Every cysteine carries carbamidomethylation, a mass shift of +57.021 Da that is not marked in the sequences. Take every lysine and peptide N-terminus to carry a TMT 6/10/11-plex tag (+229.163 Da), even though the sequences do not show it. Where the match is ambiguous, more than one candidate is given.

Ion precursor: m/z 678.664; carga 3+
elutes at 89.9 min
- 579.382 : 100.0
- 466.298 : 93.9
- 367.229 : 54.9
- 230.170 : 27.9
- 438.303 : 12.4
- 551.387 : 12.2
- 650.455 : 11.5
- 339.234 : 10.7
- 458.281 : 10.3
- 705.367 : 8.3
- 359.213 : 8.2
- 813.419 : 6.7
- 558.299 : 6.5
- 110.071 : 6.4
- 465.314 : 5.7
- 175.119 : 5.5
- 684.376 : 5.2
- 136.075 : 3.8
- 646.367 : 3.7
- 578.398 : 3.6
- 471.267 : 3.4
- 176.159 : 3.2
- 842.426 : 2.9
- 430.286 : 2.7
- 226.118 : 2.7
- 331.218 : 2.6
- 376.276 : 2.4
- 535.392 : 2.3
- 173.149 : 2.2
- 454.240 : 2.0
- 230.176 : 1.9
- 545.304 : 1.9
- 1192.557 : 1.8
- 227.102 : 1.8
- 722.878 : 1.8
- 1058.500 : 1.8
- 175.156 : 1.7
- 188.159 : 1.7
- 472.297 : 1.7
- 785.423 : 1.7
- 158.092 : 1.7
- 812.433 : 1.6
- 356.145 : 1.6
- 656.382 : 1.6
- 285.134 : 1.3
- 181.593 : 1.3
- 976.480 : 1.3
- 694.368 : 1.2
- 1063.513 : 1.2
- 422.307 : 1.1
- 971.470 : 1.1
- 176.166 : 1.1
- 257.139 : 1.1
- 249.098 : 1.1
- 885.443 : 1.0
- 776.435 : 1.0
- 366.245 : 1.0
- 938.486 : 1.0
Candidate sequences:
#1 EVPEEYSEHFSPQAR: very strong, 99%
Modifications: only the fixed ones; Intensity explained: 25%; Cleavages seen: 11 of 14; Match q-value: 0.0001; Protein: G protein-coupled receptor kinase (GRK6, A0A287AM21); Protein's organism: Sus scrofa; Neutral mass: 2032.970 Da; Residues whose order the peaks leave open: P3-E4, P12-A14
Annotated peaks: intact tag = 230.170 | b2 = 458.281 | y6 = 705.367 | b1 = 359.213 | b5 = 813.419 | y5 = 558.299 | immonium H = 110.071 | y1 = 175.119 | b4 = 684.376 | immonium Y = 136.075 | y4 = 471.267 | y7 = 842.426 | a2 = 430.286 | a1 = 331.218 | y4-17 = 454.240 | b8 = 1192.557 | y9 = 1058.500 | a5 = 785.423 | y1-17 = 158.092 | a4 = 656.382 | b6 = 976.480 | b7 = 1063.513 | y8 = 971.470

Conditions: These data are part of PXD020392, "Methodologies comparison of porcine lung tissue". Derived from Sus scrofa domesticus. Recorded for this sample: material: lung tissue; tmt mix: control and hydrogen sulfide inhalation lung samples; fraction: fraction 4. The digestion used trypsin. Which instrument and fragmentation? Orbitrap Fusion Lumos and HCD.